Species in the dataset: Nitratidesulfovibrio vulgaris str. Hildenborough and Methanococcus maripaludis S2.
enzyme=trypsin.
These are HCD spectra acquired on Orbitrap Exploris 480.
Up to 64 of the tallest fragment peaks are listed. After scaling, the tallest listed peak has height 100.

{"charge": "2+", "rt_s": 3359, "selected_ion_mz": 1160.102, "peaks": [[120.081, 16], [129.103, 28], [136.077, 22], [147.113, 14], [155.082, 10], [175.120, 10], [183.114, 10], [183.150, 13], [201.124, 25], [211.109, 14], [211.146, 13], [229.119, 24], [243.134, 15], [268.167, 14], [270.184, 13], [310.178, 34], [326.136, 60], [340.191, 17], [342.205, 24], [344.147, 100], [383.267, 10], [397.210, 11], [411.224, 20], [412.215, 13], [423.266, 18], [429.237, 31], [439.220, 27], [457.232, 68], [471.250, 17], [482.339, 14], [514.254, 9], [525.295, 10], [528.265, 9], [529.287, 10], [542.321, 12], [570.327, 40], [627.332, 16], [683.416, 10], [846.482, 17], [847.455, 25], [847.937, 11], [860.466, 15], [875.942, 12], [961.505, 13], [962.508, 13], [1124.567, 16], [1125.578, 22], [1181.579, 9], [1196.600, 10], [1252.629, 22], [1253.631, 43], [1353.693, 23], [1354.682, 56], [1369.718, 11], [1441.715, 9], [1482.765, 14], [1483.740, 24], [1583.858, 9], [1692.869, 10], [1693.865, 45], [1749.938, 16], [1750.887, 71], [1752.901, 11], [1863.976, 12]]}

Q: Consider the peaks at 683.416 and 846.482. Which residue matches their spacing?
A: Spacing 163.066 -> tyrosine (Y), residue mass 163.063.

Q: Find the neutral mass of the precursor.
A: Using (m/z − 1.00728) × 2, the mass is 2318.189 Da.

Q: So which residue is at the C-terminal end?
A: K (lysine).

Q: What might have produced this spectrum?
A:
1. EVDLLGPLETGAYDYLFIYK, probability 99%

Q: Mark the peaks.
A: y1 +K at 147.11; y2 +Y at 310.18; y3 +I at 423.27; y4 +F at 570.33; y5 +L at 683.42; y6 +Y at 846.48; y7 +D at 961.51; y10 +GAY at 1252.63; y11 +T at 1353.69; y14 +PLE at 1692.87; b2 +EV at 229.12; b3 +D at 344.15; b4 +L at 457.23; b6 +LG at 627.33; y1-H2O at 129.10; b2-H2O at 211.11; b3-H2O at 326.14; b4-H2O at 439.22; a2 at 201.12; a4 at 429.24; int(GP) at 155.08; int(PL-CO) at 183.15; int(PL) at 211.15; int(LE) at 243.13; int(LGP) at 268.17; int(PLE) at 340.19; int(DLL) at 342.21; int(GPLE) at 397.21; immonium F at 120.08; immonium Y at 136.08; y7 13C at 962.51

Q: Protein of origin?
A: Uncharacterized solute-binding protein MMP1652 (MMP1652, P61618, Methanococcus maripaludis), residues 208 to 227.

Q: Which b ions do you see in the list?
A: b2, b3, b4 and b6.

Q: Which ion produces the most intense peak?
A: The signal at m/z 344.147 is annotated b3: the first 3 residues (EVD), charge 1+.

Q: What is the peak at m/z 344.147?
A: Assignment for m/z 344.147: b3, i.e. the first 3 residues (EVD), charge 1+.